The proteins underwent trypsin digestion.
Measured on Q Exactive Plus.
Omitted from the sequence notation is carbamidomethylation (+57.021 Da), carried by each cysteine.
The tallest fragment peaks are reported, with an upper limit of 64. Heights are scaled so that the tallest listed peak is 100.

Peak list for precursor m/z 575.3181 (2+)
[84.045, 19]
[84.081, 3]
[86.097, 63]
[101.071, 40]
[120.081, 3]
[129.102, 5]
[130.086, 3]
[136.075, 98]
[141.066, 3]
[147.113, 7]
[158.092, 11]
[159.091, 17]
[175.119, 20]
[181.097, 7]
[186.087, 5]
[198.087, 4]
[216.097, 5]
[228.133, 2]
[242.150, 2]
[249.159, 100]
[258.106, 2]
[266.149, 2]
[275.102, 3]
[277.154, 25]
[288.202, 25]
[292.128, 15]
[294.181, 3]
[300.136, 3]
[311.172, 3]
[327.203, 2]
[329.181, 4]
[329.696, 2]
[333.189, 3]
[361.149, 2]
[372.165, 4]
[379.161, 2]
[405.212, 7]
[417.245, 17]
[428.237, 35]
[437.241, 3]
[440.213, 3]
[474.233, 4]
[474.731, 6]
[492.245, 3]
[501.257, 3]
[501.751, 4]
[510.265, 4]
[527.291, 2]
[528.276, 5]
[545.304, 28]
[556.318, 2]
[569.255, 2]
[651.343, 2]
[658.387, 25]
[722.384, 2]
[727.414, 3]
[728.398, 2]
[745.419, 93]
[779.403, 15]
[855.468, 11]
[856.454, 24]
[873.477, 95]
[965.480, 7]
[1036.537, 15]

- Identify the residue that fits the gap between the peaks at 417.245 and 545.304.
  Gap 128.059: glutamine (Q), residue mass 128.059.

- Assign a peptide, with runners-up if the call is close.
  * LYQSLQEIR, probability 0.99

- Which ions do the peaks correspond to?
  175.119	y1
288.202	y2
417.245	y3
545.304	y4
658.387	y5
329.696	y5 2+
745.419	y6
873.477	y7
437.241	y7 2+
1036.537	y8
277.154	b2
405.212	b3
492.245	b4
158.092	y1-NH3
527.291	y4-H2O
528.276	y4-NH3
727.414	y6-H2O
728.398	y6-NH3
855.468	y7-H2O
856.454	y7-NH3
428.237	y7-H2O 2+
510.265	y8-NH3 2+
474.233	b4-H2O
249.159	a2
198.087	QS-H2O internal
216.097	QS internal
242.150	LQ internal
258.106	QE internal
292.128	YQ internal
311.172	QSL-H2O internal
329.181	QSL internal
361.149	YQS-H2O internal
379.161	YQS internal
84.045	immonium E-H2O
86.097	immonium L/I
101.071	immonium Q
136.075	immonium Y

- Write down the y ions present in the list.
  y1, y2, y3, y4, y5, y6, y7 and y8.

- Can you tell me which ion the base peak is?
  It is a2 at m/z 249.159: the first 2 residues (LY), charge 1+, minus CO.